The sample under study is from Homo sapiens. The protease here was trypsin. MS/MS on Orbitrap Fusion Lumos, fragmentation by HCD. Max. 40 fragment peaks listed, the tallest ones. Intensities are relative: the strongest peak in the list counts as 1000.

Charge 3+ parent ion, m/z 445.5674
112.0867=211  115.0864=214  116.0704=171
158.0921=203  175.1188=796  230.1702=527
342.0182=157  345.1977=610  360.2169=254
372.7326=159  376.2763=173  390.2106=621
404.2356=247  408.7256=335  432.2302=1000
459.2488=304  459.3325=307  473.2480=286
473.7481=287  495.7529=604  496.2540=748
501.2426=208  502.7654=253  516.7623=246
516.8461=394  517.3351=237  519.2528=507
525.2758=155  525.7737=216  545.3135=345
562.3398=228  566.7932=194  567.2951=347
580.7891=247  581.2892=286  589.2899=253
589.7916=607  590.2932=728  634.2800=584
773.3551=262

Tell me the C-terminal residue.
Arginine (R).

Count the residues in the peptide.
Residues: 9.

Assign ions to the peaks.
y1 at 175.12, y3 at 390.21, y4 at 519.25, y5 at 634.28, y8^2 at 495.75, b1 at 345.20, b2 at 432.23, b3 at 545.31, b5^2 at 408.73, b6^2 at 473.25, b7^2 at 516.76, b8^2 at 580.79, y1-NH3 at 158.09, y4-H2O at 501.24, y6-NH3 at 773.36, a2 at 404.24, imm. R-NH3 at 112.09, whole tag at 230.17, b6^2 M+1 at 473.75, y8^2 M+1 at 496.25, b8^2 M+1 at 581.29

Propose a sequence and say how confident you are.
[TMT6plex]-DSLRDESQR
Posterior probability: 99%